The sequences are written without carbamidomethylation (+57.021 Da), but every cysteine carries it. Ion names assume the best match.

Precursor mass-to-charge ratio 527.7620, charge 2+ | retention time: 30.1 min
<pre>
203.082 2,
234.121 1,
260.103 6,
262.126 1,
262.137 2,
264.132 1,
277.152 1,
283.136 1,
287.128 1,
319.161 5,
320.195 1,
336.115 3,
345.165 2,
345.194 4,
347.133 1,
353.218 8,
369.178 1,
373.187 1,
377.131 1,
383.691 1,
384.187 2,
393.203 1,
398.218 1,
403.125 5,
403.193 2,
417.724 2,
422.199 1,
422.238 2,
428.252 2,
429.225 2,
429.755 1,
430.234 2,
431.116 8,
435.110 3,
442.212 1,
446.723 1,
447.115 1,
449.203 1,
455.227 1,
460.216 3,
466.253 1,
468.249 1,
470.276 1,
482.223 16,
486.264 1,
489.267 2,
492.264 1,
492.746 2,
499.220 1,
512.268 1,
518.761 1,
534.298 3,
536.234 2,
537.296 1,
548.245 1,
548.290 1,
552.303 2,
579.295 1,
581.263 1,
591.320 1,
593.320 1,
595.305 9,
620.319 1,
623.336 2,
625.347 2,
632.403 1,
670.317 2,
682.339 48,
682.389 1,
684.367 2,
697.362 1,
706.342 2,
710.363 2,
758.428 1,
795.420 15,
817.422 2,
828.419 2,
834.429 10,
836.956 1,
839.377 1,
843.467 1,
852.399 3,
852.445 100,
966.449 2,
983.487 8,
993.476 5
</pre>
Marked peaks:
y2 +DK	262.137
y3 +G	319.161
y4 +Y	482.223
y5 +I	595.305
y6 +S	682.339
y7 +L	795.420
y7++	398.218
y8 +G	852.445
y9 +M	983.487
b2 +AM	203.082
b3 +G	260.103
b4 +L	373.187
b5 +S	460.216
y8-H2O	834.429
y8-H2O++	417.724
y9-NH3	966.449
b5-H2O	442.212
a4	345.194
prec-H2O++	518.761
int(IY)	277.152
int(YGD)	336.115
int(IYGD)	449.203
Ranking:
#1 AMGLSIYGDK (prob. 0.99)
Calculated monoisotopic mass: 1053.5165 Da; Precursor mass error: -6.7 ppm; Explained intensity: 68%; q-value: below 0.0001; From protein: Serine-pyruvate aminotransferase (CCNA_02687, A0A0H3CB84); Residues: 326-335; Species: Caulobacter vibrioides

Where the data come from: Derived from Caulobacter vibrioides NA1000. Digestion: trypsin. Measurements were performed with timsTOF Pro as the instrument.